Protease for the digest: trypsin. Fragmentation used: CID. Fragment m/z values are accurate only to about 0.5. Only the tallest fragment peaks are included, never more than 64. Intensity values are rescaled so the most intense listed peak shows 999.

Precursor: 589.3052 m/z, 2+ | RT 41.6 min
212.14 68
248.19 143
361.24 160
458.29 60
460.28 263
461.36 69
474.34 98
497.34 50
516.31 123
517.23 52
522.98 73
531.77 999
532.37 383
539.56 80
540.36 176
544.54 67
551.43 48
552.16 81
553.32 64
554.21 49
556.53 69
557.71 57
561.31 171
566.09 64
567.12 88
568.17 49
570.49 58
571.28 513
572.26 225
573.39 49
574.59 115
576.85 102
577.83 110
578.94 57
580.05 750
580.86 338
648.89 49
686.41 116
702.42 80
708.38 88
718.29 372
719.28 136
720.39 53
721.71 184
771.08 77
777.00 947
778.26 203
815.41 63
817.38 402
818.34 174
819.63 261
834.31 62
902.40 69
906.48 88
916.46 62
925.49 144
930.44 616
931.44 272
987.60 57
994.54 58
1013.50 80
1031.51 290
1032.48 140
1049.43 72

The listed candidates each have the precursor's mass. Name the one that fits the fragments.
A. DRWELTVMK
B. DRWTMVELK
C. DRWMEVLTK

The answer is C. Matched b and y ions by option: 6 for A, 6 for B and 12 for C.

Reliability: secure, 99%
Annotated peaks: y2 248.19, y3 361.24, b3 458.29, y4 460.28, y4 M+1 461.36, b8^2+ 516.31, y8^2+ 531.77, b4-H2O 571.28, precursor-H2O^2+ 580.05, y6-H2O 702.42, b5 718.29, b5 M+1 719.28, b6 817.38, b6 M+1 818.34, a7 902.40, y7 906.48, b7 930.44, b7 M+1 931.44, b8-H2O 1013.50, b8 1031.51, b8 M+1 1032.48